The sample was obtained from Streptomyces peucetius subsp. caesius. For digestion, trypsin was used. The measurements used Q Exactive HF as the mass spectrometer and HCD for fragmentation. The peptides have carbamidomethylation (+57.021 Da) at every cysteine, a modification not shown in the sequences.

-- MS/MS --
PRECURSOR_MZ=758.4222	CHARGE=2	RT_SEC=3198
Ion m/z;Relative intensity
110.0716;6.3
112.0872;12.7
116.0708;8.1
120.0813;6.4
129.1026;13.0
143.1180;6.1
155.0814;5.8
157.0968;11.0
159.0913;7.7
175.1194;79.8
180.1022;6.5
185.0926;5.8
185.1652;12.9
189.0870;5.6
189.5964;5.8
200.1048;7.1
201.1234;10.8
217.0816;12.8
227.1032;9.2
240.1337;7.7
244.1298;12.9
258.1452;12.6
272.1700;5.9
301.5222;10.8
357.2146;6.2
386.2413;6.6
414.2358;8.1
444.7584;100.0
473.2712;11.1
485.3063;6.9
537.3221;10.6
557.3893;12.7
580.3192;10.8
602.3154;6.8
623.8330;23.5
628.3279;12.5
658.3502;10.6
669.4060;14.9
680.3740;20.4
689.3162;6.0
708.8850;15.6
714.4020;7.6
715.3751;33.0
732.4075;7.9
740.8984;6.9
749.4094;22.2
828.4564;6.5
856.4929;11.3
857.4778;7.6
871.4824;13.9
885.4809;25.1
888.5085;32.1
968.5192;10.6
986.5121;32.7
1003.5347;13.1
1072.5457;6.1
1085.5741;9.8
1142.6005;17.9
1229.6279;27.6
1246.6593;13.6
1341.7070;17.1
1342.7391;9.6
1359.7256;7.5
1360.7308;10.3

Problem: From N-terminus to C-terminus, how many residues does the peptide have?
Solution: 14 residues long.

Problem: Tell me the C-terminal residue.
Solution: The residue is arginine (R).

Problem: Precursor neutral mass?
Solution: Mass (neutral) 1514.830 Da, computed as (m/z − 1.00728) × 2.

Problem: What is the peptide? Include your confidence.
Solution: VGISGVDAMELLRR
Estimated confidence: 99%

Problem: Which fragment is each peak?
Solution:
  444.7584 y7^2+
  175.1194 y1
  986.5121 y8-NH3
  888.5085 y7
  1229.6279 y11-NH3
  623.8330 y11^2+
  749.4094 prec-H2O^2+
  680.3740 y12^2+
  1142.6005 y10-NH3
  1341.7070 b13
  708.8850 y13^2+
  669.4060 y5-NH3
  871.4824 y7-NH3
  1246.6593 y11
  1003.5347 y8
  129.1026 a2
  244.1298 int(SGV)
  112.0872 imm. R-NH3
  557.3893 y4
  258.1452 int(GIS)
  628.3279 b7
  157.0968 b2
  580.3192 y10^2+
  201.1234 int(IS)
  1085.5741 y9-NH3
  414.2358 b5
  240.1337 int(GIS-H2O)
  386.2413 a5
  357.2146 b4
  1072.5457 b11